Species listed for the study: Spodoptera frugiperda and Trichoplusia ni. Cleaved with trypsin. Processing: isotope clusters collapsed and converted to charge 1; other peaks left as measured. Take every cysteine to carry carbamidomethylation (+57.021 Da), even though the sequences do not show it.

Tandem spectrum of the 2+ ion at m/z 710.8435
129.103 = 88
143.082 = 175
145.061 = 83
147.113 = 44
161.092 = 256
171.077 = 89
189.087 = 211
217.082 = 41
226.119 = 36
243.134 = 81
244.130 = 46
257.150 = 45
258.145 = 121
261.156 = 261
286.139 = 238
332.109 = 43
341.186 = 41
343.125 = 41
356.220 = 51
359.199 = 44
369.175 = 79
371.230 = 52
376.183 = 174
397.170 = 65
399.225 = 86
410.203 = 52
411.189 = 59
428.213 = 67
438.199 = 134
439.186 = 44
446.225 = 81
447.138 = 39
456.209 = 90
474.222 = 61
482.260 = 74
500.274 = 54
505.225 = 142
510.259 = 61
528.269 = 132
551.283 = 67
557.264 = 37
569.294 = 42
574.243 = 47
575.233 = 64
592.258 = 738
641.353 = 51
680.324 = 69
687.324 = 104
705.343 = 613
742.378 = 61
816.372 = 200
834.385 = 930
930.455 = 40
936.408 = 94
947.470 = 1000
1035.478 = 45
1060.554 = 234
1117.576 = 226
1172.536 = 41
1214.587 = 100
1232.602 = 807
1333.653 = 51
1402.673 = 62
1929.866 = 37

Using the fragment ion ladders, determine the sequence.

Precursor neutral mass is 1419.672 Da (m/z 710.8435, charge state 2+).

y ladder (C-terminus first), start = water + proton (19.018):
y1 147.113: +128.095 = K
y2 261.156: +114.043 = N
y3 376.183: +115.027 = D
y4 505.225: +129.042 = E
y5 592.258: +87.033 = S
y6 705.343: +113.085 = L/I
y7 834.385: +129.042 = E
y8 947.470: +113.085 = L/I
y9 1060.554: +113.084 = L/I
y10 1117.576: +57.022 = G
y11 1232.602: +115.026 = a gap consistent with D
y12 1333.653: +101.051 = T
Taking the last y ion from MH+ leaves 87.03 = S

b ions, from the N-terminus, starting at a proton (1.007):
b2 189.087: +188.080 = possibly G + M, or S + T (order not shown)
b(n) 474.222: +285.135 = possibly E + R, or V + W (order not shown)

Combined: ST[115.026 Da]GLLELSEDNK. These steps give only the mass of each gap. Any L could be I.

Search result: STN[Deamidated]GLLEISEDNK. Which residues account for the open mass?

- N[Deamidated]: calculated 115.027, observed 115.026
Total: 1419.673 Da calculated, 1419.672 Da from the precursor.

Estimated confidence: near certain, 99%
Fragment ions: 129.103 y1-H2O | 147.113 y1 | 161.092 a2 | 171.077 b2-H2O | 189.087 b2 | 217.082 TN[Deamidated] internal | 243.134 LE internal | 244.130 y2-NH3 | 261.156 y2 | 286.139 N[Deamidated]GL internal | 332.109 SED internal | 343.125 b4-H2O | 356.220 LLE internal | 376.183 y3 | 399.225 N[Deamidated]GLL internal | 446.225 a5 | 456.209 b5-H2O | 474.222 b5 | 505.225 y4 | 569.294 b6-H2O | 574.243 y5-H2O | 575.233 y5-NH3 | 592.258 y5 | 705.343 y6 | 816.372 y7-H2O | 834.385 y7 | 947.470 y8 | 1060.554 y9 | 1117.576 y10 | 1214.587 y11-H2O | 1232.602 y11 | 1333.653 y12